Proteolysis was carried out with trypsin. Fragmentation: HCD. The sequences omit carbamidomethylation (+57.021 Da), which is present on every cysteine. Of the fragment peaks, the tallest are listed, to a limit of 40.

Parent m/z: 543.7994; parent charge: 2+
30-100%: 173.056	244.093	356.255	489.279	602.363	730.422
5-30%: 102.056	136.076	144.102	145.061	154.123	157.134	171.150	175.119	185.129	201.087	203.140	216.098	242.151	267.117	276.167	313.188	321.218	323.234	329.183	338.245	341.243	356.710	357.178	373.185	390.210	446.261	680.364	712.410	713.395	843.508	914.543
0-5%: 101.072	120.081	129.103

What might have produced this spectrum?
[Carbamyl]-EAIQLVNTR
Estimated probability: 90%

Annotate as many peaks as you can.
730.422 (y6) | 244.093 (b2) | 173.056 (b1) | 602.363 (y5) | 489.279 (y4) | 914.543 (y8) | 390.210 (y3) | 157.134 (internal-AI-28) | 713.395 (y6-17) | 843.508 (y7) | 357.178 (b3) | 145.061 (a1) | 242.151 (internal-IQ) | 102.056 (E immonium) | 356.710 (y6-18^2) | 185.129 (internal-AI) | 373.185 (y3-17) | 175.119 (y1) | 712.410 (y6-18) | 329.183 (a3) | 680.364 (b6-17) | 276.167 (y2) | 313.188 (internal-AIQ) | 216.098 (a2) | 101.072 (Q immonium)

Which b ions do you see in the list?
b1, b2 and b3.

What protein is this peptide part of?
Delta-1-pyrroline-5-carboxylate synthase (Aldh18a1, Q9Z110), residues 531 to 539.

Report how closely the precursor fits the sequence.
Computed m/z 543.7987, giving +1.2 ppm error.

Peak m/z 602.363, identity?
Assignment for m/z 602.363: y5, i.e. the last 5 residues (LVNTR), charge 1+.